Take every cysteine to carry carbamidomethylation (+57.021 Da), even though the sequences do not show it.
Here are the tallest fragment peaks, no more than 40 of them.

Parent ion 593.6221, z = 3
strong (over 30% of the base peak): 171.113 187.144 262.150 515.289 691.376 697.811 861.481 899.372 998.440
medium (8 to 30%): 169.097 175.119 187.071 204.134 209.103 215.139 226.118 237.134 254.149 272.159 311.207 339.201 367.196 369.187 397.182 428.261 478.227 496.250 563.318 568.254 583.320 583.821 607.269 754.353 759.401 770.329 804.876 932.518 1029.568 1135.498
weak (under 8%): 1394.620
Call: GITISTAHVEYETDSR, probability 99%
Elemental formula: C75H119N21O29 | Precursor error: -2.1 ppm | Intensity explained: 63% | Bonds covered: 11 of 15 | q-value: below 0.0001 | Taxon: Ruegeria pomeroyi | Precursor neutral mass: 1777.844 Da | Order not fixed by the main ion series: G1-I2, S5-A7, T13-D14
Peak annotations: [(175.119, "y(1)"), (262.150, "y(2)"), (478.227, "y(4)"), (607.269, "y(5)"), (770.329, "y(6)"), (899.372, "y(7)"), (998.440, "y(8)"), (1135.498, "y(9)"), (568.254, "y(9)^2"), (1394.620, "y(12)"), (697.811, "y(12)^2"), (754.353, "y(13)^2"), (804.876, "y(14)^2"), (171.113, "b(2)"), (272.159, "b(3)"), (254.149, "b(3)-18"), (187.144, "internal IT-28"), (209.103, "internal AH"), (215.139, "internal IT"), (237.134, "internal HV"), (397.182, "internal STAH")]

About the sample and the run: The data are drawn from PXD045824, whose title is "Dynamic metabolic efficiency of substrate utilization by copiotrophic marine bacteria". Organisms in this study: Alteromonas macleodii and Ruegeria pomeroyi DSS-3. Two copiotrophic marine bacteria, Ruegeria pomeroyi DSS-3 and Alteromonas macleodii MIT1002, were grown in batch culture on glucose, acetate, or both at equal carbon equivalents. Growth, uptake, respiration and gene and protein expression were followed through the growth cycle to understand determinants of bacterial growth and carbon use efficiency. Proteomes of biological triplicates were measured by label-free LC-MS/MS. Conditions of this sample: strain: DSS-3; material: cells; medium: acetate. For digestion, trypsin was used. Mass spectrometer: Orbitrap Fusion.